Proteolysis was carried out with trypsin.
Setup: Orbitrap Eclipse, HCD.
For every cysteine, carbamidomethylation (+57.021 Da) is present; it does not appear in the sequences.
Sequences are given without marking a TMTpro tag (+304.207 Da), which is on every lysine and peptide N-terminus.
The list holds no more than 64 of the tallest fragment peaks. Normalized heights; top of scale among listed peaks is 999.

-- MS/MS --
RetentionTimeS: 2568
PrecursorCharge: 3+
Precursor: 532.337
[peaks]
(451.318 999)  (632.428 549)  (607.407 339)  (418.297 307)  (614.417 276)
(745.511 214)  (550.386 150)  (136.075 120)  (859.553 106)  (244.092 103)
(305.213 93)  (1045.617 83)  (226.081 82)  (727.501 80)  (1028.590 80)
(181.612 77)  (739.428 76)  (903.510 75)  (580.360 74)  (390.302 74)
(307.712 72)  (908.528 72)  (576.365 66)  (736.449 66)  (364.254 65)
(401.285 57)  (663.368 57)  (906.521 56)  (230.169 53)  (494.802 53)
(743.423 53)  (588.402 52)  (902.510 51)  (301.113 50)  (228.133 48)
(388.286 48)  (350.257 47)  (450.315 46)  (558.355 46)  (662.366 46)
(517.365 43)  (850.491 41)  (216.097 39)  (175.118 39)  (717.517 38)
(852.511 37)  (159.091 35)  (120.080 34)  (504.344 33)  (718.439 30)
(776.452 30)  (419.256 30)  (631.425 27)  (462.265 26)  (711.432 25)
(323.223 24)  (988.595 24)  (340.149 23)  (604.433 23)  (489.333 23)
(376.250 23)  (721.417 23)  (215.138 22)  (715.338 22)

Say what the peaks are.
215.138 (internal LT) | 216.097 (internal NE-CO) | 226.081 (internal NE-H2O) | 228.133 (internal LN) | 244.092 (internal NE) | 301.113 (internal NEG) | 305.213 (cleaved tag) | 390.302 (a1) | 418.297 (b1) | 451.318 (y1) | 550.386 (y2) | 604.433 (a3) | 607.407 (y3) | 614.417 (b3-H2O) | 632.428 (b3) | 717.517 (a4) | 718.439 (y4-H2O) | 727.501 (b4-H2O) | 736.449 (y4) | 745.511 (b4) | 850.491 (y5) | 859.553 (b5) | 988.595 (b6) | 1028.590 (b7-NH3) | 1045.617 (b7)

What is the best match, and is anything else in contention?
ILTLNEGVK, probability 0.99

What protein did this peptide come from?
Serine/threonine-protein phosphatase 2A activator (PTPA, Q15257), residues 52 to 60.

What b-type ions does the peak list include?
b1, b3, b4, b5, b6 and b7.

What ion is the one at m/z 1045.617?
m/z 1045.617 represents b7, namely the first 7 residues (ILTLNEG), charge 1+.

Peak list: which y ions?
y1, y2, y3, y4 and y5.